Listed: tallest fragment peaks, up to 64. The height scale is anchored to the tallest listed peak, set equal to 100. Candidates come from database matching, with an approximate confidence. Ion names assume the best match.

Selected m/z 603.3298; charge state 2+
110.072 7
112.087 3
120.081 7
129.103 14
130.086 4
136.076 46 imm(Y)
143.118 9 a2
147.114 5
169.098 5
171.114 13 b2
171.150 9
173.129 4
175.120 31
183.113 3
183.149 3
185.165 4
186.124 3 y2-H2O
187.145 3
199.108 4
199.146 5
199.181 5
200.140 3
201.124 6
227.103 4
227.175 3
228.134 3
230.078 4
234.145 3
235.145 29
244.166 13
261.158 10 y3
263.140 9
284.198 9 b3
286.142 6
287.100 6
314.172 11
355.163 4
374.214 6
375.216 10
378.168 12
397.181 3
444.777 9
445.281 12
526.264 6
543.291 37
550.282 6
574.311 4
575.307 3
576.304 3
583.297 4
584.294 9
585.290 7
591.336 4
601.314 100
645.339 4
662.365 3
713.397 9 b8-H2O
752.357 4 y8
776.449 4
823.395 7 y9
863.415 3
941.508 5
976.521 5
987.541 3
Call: VALVAGYGDVGKG
P(correct): 65%
Alternative assignments: none of these (confidence 35%)
Neutral mass: 1204.645 Da

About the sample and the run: The digesting enzyme was trypsin. The peptide ions were fragmented by HCD.